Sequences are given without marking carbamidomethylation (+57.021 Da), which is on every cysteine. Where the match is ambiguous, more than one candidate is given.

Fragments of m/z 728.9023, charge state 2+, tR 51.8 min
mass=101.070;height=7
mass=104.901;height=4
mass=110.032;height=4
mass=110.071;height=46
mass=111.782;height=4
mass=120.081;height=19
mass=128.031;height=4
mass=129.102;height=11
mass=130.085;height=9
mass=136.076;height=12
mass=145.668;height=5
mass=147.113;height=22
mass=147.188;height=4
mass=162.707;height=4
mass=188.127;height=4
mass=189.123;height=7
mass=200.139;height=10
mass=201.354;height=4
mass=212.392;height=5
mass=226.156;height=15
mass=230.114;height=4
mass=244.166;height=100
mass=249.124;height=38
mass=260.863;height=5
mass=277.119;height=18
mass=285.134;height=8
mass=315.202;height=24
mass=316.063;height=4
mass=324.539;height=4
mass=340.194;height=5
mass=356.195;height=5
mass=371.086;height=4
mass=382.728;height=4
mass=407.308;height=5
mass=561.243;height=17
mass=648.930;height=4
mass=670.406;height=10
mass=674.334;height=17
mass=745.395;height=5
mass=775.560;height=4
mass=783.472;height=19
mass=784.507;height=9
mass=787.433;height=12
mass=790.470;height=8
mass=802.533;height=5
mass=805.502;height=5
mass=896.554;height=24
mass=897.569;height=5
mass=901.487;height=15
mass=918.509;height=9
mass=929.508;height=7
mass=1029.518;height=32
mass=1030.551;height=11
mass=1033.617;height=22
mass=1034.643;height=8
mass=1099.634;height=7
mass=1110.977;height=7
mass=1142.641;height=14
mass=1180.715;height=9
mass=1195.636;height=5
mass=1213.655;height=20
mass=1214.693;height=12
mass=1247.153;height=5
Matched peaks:
101.07 Q immonium
110.07 H immonium
120.08 F immonium
129.10 y1-H2O
130.09 y1-NH3
136.08 Y immonium
147.11 y1
226.16 y2-H2O
244.17 y2
249.12 a2
277.12 b2
285.13 int FH
315.20 y3
356.20 int LNQ
561.24 b4
674.33 b5
783.47 y7
896.55 y8
1029.52 b8
1033.62 y9
1195.64 b10-H2O
1213.66 b10
Best match: [Acetyl]-AYFHLLNQIAPK
Reliability: confident
Alternatives: -
Modified residues: acetylation on the N-terminus
Monoisotopic mass: 1455.7874 Da
Backbone bonds with an ion: 8 of 11
Precursor neutral mass: 1455.790 Da
Residues the ladder does not order: A1-Y2, L6-Q8

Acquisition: This one is from Homo sapiens. For digestion, trypsin was used. Fragmentation was carried out by HCD.